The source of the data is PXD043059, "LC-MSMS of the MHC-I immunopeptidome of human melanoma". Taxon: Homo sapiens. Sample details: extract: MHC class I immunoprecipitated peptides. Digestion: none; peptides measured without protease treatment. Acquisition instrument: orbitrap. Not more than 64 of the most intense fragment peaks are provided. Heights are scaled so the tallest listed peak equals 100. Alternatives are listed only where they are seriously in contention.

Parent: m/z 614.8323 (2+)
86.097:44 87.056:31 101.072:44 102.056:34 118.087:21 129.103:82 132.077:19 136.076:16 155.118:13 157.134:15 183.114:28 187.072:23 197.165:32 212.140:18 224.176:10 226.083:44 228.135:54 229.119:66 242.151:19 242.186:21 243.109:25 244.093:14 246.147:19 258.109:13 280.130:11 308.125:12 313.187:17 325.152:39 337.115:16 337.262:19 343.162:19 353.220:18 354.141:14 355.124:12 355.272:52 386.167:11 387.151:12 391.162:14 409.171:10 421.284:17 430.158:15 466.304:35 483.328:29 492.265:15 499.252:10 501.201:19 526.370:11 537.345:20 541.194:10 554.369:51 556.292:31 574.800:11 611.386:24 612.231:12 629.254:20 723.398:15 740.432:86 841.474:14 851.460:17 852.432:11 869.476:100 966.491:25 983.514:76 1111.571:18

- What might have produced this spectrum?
  1) KLLQAGEENQV [99%]

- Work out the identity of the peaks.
  869.476 -> b8; 740.432 -> b7; 983.514 -> b9; 229.119 -> y2-NH3; 228.135 -> y2-H2O; 355.272 -> b3; 554.369 -> b5; 101.072 -> Imm-Q; 226.083 -> internal-EN-H2O; 86.097 -> Imm-L/I; 466.304 -> b4-NH3; 102.056 -> Imm-E; 556.292 -> b10++; 87.056 -> Imm-N; 483.328 -> b4; 966.491 -> b9-NH3; 243.109 -> internal-NQ; 611.386 -> b6; 187.072 -> internal-GE; 118.087 -> y1; 242.186 -> b2; 537.345 -> b5-NH3; 242.151 -> internal-LQ; 343.162 -> y3-NH3; 246.147 -> y2; 337.262 -> b3-H2O; 1111.571 -> b10; 851.460 -> b8-H2O; 313.187 -> internal-LQA; 723.398 -> b7-NH3; 430.158 -> internal-GEEN; 492.265 -> b9++; 841.474 -> a8; 244.093 -> internal-EN; 258.109 -> internal-AGE; 387.151 -> internal-AGEE; 386.167 -> internal-QAGE; 852.432 -> b8-NH3; 526.370 -> a5; 224.176 -> b2-H2O

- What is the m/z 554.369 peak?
  mz=554.369; ion=b5; description=the first 5 residues (KLLQA), charge 1+

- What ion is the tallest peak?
  The m/z 869.476 peak is b8, meaning the first 8 residues (KLLQAGEE), charge 1+.

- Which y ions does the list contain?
  y1 and y2.

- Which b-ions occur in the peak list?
  b2, b3, b4, b5, b6, b7, b8, b9 and b10.